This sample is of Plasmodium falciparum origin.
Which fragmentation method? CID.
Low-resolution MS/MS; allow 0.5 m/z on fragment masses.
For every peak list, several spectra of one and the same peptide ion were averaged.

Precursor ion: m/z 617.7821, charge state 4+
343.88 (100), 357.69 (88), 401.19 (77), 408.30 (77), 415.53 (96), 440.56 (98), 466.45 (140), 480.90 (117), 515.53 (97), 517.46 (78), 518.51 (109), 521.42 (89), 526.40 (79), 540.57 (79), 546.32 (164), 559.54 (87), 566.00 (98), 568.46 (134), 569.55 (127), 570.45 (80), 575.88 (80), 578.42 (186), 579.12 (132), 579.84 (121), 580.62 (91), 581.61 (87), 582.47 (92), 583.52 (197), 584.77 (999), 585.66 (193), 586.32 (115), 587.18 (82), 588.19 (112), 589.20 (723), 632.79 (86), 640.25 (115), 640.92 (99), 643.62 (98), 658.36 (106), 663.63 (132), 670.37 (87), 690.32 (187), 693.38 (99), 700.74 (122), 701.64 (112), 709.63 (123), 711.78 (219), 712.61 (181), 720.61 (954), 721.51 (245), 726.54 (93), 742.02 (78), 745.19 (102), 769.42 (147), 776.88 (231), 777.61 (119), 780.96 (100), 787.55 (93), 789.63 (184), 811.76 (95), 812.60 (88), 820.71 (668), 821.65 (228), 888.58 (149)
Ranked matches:
1. KKNS(+79.97)YQSIC(+57.02)NNYTEHLNFK (confidence 0.75)
2. KKNSYQS(+79.97)IC(+57.02)NNYTEHLNFK (confidence 0.15)
3. KKNSY(+79.97)QSIC(+57.02)NNYTEHLNFK (confidence 0.05)
Fragment assignments (best match): {"408.30": "y3", "466.45": "b8-H3PO4 2+", "521.42": "y4", "526.40": "y8 2+", "546.32": "b9-H3PO4 2+", "583.52": "y9 2+", "658.36": "y5", "709.63": "b11 2+", "720.61": "y11 2+", "742.02": "b12-H3PO4 2+", "776.88": "y12 2+", "787.55": "y6", "820.71": "y13 2+", "888.58": "y7"}